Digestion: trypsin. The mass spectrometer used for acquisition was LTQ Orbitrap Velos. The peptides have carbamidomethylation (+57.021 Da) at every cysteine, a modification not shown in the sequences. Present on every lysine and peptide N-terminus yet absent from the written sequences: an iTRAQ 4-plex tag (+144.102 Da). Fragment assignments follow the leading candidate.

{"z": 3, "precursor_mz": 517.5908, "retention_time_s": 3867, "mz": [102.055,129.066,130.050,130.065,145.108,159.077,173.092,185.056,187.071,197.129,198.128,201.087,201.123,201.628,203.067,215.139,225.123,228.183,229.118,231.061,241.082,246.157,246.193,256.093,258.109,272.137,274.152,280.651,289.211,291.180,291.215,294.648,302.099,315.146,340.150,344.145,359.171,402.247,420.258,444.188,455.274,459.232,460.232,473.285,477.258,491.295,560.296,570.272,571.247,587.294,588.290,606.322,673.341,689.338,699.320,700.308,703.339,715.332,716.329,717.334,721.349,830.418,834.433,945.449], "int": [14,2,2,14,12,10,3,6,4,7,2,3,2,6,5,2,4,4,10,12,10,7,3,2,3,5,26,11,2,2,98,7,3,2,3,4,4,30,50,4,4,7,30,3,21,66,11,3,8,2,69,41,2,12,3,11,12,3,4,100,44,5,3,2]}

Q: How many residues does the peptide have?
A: Residue count: 10.

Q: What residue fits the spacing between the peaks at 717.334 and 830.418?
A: The gap is 113.084, which matches leucine or isoleucine (L/I), residue mass 113.084.

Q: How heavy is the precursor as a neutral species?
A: 1549.751 Da, found by subtracting 1.00728 from the m/z and multiplying the difference by 3.

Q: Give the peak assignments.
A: {"y(1)": 291.215, "y(2)": 420.258, "y(3)": 491.295, "y(4)": 606.322, "y(5)": 721.349, "y(6)": 834.433, "b(1)": 274.152, "b(2)": 460.232, "b(3)": 588.290, "b(4)": 717.334, "b(5)": 830.418, "b(6)": 945.449, "y(2)-H2O": 402.247, "y(2)-H2O++": 201.628, "y(3)-H2O": 473.285, "y(5)-H2O": 703.339, "b(4)-H2O": 699.320, "b(4)-NH3": 700.308, "a(3)": 560.296, "a(4)": 689.338, "int. DA-CO": 159.077, "int. AE-CO": 173.092, "int. DA": 187.071, "int. AE": 201.087, "int. LD-CO": 201.123, "int. DD-CO": 203.067, "int. LD": 229.118, "int. DD": 231.061, "int. QE": 258.109, "int. DDA": 302.099, "int. WQ": 315.146, "int. LDD": 344.145, "int. WQE": 444.188, "imm E": 102.055, "whole tag": 145.108}

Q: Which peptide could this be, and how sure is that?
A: EWQELDDAEK (confidence 0.99)

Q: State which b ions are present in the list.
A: b1, b2, b3, b4, b5 and b6.

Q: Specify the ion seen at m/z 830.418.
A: The peak at m/z 830.418 comes from b(5), that is, the first 5 residues (EWQEL), charge 1+.